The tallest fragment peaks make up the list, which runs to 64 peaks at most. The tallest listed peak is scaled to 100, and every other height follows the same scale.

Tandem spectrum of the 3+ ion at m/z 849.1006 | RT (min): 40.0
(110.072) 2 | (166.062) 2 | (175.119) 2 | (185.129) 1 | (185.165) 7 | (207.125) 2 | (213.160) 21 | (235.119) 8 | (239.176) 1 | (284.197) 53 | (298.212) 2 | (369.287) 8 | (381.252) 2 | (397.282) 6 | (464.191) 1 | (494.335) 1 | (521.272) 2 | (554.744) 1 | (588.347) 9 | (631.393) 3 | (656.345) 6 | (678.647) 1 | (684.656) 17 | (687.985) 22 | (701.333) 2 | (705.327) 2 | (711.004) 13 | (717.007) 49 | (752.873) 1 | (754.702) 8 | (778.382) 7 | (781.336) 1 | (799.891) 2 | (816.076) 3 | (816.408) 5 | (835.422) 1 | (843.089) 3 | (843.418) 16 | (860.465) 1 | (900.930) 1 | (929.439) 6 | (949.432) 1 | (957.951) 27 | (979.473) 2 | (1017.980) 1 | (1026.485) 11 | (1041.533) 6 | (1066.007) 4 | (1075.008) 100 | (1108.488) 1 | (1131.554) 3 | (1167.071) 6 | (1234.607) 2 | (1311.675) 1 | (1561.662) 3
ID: VLALPHGGN[+0.9840]SSAEGGRPGPSDIAASAR
Probability: 0.99
Next best: -
PTMs: deamidation on N9 | Elemental formula: C106H173N35O38 | Calculated monoisotopic mass: 2544.2681 Da | Mass error: +4.7 ppm | Protein's organism: Homo sapiens | Observed mass: 2544.280 Da | Stretches of unproven order: S10-E13, G14-R16, P17-D21, I22-A26
Peak annotations:
* 110.072 = immonium H
* 175.119 = y1
* 185.129 = internal LA
* 185.165 = a2
* 207.125 = internal PH-CO
* 213.160 = b2
* 235.119 = internal PH
* 284.197 = b3
* 298.212 = internal LAL
* 369.287 = a4
* 397.282 = b4
* 464.191 = internal PHGGN[+0.9840]
* 494.335 = b5
* 521.272 = y11^2
* 588.347 = y6
* 631.393 = b6
* 656.345 = y14^2
* 752.873 = b16^2
* 754.702 = y24^3
* 778.382 = y25^3
* 816.076 = y26^3
* 816.408 = y26^3 isotope
* 843.089 = prec-H2O^3
* 843.418 = y18^2
* 860.465 = b9
* 900.930 = y19^2
* 929.439 = y20^2
* 949.432 = y21-NH3^2
* 957.951 = y21^2
* 979.473 = b21^2
* 1026.485 = y22^2
* 1041.533 = y11
* 1066.007 = y23-H2O^2
* 1075.008 = y23^2
* 1131.554 = y24^2
* 1167.071 = y25^2
* 1234.607 = b13
* 1311.675 = y14

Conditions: Origin (species): Homo sapiens. The digest was prepared with trypsin. Which fragmentation method? HCD.